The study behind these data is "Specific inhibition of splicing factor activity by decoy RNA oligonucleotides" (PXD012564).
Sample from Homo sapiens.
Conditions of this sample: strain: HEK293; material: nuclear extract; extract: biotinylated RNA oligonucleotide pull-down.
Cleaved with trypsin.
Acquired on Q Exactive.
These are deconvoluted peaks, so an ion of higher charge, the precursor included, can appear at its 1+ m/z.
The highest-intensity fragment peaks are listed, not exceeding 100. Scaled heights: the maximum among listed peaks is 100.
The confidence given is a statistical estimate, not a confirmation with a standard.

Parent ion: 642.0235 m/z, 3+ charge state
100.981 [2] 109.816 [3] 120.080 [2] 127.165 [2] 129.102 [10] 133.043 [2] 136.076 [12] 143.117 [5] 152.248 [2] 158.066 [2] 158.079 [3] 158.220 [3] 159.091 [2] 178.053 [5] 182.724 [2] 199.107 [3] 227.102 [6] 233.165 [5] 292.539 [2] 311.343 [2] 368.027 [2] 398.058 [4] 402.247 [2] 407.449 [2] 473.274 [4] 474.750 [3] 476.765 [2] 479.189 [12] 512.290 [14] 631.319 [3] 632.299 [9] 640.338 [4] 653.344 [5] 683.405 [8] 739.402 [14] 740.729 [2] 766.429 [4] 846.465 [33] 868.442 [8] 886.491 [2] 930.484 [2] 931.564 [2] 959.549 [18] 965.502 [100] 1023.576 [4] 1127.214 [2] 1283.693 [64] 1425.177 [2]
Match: GISTKPVYIPEVELNHK, probability 0.90
Modifications: none
Formula: C88H142N22O26
Calculated mass: 1923.0466 Da
Explained intensity: 56%
Neutral mass: 1923.049 Da
Order not fixed by the main ion series: G1-V7, E13-K17
Labelled peaks: 640.338 -> y5 | 739.402 -> y6 | 868.442 -> y7 | 965.502 -> y8 | 683.405 -> b7 | 846.465 -> b8 | 959.549 -> b9 | 129.102 -> y1-H2O | 143.117 -> a2 | 199.107 -> internal PE-CO | 227.102 -> internal PE | 473.274 -> internal PVYI | 136.076 -> imm(Y)